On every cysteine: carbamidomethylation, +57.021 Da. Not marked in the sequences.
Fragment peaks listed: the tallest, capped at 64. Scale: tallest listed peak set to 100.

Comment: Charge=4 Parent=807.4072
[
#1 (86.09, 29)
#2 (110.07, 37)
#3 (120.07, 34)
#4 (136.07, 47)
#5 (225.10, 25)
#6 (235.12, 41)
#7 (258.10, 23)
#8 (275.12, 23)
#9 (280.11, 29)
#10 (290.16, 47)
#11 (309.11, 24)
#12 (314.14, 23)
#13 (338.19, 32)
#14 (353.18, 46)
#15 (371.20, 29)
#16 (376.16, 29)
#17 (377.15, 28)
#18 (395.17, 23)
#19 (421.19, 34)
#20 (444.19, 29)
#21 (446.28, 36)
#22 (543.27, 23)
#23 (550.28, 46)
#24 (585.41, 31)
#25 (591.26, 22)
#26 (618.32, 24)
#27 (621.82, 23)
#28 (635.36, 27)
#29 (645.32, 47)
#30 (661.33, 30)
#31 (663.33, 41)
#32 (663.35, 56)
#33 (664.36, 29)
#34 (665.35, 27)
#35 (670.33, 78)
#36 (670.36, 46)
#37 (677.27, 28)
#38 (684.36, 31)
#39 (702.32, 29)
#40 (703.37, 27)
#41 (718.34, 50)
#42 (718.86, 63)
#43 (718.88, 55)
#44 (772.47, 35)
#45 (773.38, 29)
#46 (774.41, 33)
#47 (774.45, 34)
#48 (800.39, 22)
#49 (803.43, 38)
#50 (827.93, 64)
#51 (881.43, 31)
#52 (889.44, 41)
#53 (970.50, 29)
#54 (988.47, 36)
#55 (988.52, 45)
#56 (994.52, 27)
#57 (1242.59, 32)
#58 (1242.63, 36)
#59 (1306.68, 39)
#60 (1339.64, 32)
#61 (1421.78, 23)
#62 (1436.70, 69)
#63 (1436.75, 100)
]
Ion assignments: y4 446.28, y6 703.37, y7 774.41, y11 1242.63, y12 1339.64, y12²⁺ 670.33, y13 1436.70, y13²⁺ 718.86, b7 618.32, b10 889.44, y12-H2O²⁺ 661.33, b9-H2O 800.39, b11-H2O 970.50, CFL internal 421.19, PSVC internal 444.19, PSVCF internal 591.26, immonium L/I 86.09
Leading candidate: VLSSSGSEAAVPSVCFLVPPPNQEAQEAVTR
Estimated probability: 90%
Formula: C139H224N38O48S; Calculated monoisotopic mass: 3225.5976 Da; Intensity explained: 28%; Cleavages seen: 8 of 30; Precursor neutral mass: 3225.600 Da

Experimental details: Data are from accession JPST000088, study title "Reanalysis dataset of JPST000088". The sample was obtained from Homo sapiens. Raw data were re-searched with three search engines and a combined score under target-decoy FDR control. Runs are repeated analyses of the same fibroblast line, with no experimental groups. Digestion protease: trypsin. Measurements were performed with TripleTOF 5600 as the instrument.